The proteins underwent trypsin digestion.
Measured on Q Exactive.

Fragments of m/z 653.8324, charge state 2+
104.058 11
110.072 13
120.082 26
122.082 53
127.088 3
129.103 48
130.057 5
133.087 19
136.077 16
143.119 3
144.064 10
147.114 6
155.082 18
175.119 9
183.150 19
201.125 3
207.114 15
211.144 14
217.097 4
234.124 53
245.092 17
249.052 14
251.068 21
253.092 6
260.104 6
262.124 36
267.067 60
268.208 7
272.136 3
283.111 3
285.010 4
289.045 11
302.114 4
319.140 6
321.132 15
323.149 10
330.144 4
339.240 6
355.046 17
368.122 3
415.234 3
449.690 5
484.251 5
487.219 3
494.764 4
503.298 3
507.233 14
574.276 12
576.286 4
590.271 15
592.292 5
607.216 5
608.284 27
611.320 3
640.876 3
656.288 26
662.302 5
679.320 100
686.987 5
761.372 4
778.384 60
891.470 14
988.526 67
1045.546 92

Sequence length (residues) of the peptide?
It has 12 residues.

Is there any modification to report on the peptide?
Negative.

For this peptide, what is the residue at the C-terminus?
The residue is arginine (R).

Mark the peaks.
- 175.12: y1 +R
- 507.23: y4 +SMN
- 608.28: y5 +T
- 679.32: y6 +A
- 778.38: y7 +V
- 891.47: y8 +L
- 988.53: y9 +P
- 494.76: y9(2+)
- 1045.55: y10 +G
- 319.14: b3 +NFG
- 272.14: y2-NH3
- 590.27: y5-H2O
- 662.30: y6-NH3
- 245.09: b2-NH3
- 302.11: b3-NH3
- 611.32: b6-NH3
- 234.12: a2
- 127.09: int GP-CO
- 155.08: int GP
- 183.15: int PL-CO
- 211.14: int PL
- 415.23: int FGPL
- 120.08: immonium F

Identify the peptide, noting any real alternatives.
* NFGPLVATSMNR: 99%